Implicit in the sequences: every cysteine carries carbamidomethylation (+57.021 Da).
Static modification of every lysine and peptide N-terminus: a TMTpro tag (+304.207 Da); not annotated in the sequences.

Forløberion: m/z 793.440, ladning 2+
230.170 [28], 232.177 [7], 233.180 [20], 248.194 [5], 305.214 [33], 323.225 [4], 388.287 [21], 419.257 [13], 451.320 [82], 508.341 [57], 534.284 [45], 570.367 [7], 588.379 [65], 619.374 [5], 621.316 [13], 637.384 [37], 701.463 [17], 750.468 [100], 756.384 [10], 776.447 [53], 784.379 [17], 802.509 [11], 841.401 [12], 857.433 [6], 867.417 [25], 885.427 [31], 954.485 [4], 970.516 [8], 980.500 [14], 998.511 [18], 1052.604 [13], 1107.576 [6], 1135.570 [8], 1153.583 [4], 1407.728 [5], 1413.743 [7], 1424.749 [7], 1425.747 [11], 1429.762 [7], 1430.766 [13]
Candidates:
1) NDSYTLHK [0.90]
Molecular formula: C58[13C]14H114N14[15N]4O21
Calculated monoisotopic mass: 1584.8757 Da
Intensity explained: 52%
Cleavages seen: 7 of 7
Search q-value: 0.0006
From protein: 26S proteasome regulatory subunit 8 (Psmc5, P62198)
Protein positions: 118-125
Protein's organism: Rattus norvegicus
Neutral mass: 1584.865 Da
Annotation:
| m/z | ion |
|---|---|
| 451.320 | y1 |
| 588.379 | y2 |
| 701.463 | y3 |
| 802.509 | y4 |
| 1052.604 | y6 |
| 419.257 | b1 |
| 534.284 | b2 |
| 621.316 | b3 |
| 784.379 | b4 |
| 885.427 | b5 |
| 998.511 | b6 |
| 1135.570 | b7 |
| 570.367 | y2-H2O |
| 867.417 | b5-H2O |
| 980.500 | b6-H2O |
| 756.384 | a4 |
| 857.433 | a5 |
| 970.516 | a6 |
| 1107.576 | a7 |
| 305.214 | intact tag |

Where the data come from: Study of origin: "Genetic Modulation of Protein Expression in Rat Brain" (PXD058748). Sample: Rattus norvegicus. Experimental condition: material: whole brain. The enzyme used for digestion was trypsin. These are HCD spectra acquired on Orbitrap Fusion.